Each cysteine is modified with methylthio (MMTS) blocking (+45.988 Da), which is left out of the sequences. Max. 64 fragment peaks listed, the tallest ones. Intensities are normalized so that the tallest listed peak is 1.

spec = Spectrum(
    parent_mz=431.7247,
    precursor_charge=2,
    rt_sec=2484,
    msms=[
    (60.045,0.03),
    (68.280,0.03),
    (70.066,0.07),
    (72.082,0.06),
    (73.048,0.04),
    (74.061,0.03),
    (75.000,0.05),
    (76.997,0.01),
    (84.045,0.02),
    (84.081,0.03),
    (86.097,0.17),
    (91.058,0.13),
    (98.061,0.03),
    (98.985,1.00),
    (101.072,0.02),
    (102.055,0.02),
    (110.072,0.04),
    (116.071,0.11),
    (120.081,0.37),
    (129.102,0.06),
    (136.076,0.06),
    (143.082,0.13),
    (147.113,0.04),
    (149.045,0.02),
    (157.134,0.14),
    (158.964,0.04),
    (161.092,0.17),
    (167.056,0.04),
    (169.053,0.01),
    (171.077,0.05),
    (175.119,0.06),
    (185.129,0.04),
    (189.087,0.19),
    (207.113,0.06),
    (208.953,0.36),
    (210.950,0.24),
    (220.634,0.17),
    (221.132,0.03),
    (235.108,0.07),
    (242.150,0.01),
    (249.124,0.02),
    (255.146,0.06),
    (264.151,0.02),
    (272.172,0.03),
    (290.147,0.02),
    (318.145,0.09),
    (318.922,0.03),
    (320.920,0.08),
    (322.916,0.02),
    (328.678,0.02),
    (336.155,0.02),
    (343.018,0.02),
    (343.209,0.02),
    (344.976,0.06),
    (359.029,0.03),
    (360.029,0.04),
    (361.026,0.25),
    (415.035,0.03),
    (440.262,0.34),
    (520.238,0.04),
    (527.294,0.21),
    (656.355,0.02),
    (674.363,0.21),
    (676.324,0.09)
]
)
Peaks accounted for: {"y1+ +R": 175.119, "y2+ +P": 272.172, "y3+ +A": 343.209, "y4+ +P": 440.262, "y4++": 220.634, "y5+ +S": 527.294, "y5++": 264.151, "y6+ +F": 674.363, "b2+ +ST": 189.087, "b3+ +F": 336.155, "b5+ +SP": 520.238, "y2-NH3+": 255.146, "y6-H2O+": 656.355, "y6-H2O++": 328.678, "b2-H2O+": 171.077, "b3-H2O+": 318.145, "a1+": 60.045, "a2+": 161.092, "immonium P": 70.066, "immonium T": 74.061, "immonium F": 120.081}
Proposed peptide: STFSPAPR
Confidence: 99%
Other contenders: -
Modifications: none; Molecular formula: C38H59N11O12; Mass error: +0.4 ppm; Backbone bonds with an ion: 6 of 7; Source protein: PHD finger protein 3 (PHF3, Q92576); Species: Homo sapiens; Observed mass: 861.435 Da

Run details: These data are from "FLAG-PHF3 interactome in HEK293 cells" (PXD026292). The sample material stems from Homo sapiens. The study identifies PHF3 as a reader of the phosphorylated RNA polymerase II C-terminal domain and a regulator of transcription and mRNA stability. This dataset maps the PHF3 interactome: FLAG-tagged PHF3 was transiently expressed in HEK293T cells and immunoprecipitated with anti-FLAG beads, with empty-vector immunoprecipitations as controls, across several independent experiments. The protein sample was treated with trypsin for digestion. Recorded with HCD fragmentation (instrument: Q Exactive).